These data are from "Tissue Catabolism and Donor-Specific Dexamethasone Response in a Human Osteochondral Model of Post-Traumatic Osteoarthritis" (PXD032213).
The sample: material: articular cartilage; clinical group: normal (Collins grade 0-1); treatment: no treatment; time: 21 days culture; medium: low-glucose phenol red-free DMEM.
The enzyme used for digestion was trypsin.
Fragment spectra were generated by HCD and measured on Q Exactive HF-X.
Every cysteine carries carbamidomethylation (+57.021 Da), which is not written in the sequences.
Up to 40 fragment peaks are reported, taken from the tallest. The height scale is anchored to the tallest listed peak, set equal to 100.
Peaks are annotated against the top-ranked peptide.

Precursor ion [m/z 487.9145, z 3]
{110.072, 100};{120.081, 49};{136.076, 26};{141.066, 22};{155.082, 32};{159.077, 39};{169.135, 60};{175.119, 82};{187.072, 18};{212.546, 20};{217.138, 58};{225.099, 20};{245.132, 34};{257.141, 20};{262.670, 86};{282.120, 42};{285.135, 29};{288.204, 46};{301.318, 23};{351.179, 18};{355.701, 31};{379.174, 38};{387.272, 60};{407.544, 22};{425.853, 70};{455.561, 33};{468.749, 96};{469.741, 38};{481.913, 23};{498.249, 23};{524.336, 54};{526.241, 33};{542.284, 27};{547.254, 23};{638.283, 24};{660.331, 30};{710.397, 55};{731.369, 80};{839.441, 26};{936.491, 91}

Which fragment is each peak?
ion	m/z
imm. H	110.072
y8 2+	468.749
y8	936.491
y4 2+	262.670
y1	175.119
precursor 2+	731.369
y3	387.272
y6	710.397
y4	524.336
imm. F	120.081
y2	288.204
GSH internal	282.120
EG-CO internal	159.077
b4	379.174
FP internal	245.132
y12 3+	455.561
b5	526.241
b2	155.082
y6 2+	355.701
HF internal	285.135
y9 2+	542.284
y7	839.441
precursor-H2O 3+	481.913
a5	498.249
y10 3+	407.544
SH internal	225.099
HF-CO internal	257.141
a4	351.179
EG internal	187.072

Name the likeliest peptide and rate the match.
PGSHFPEGEHVIR [0.99]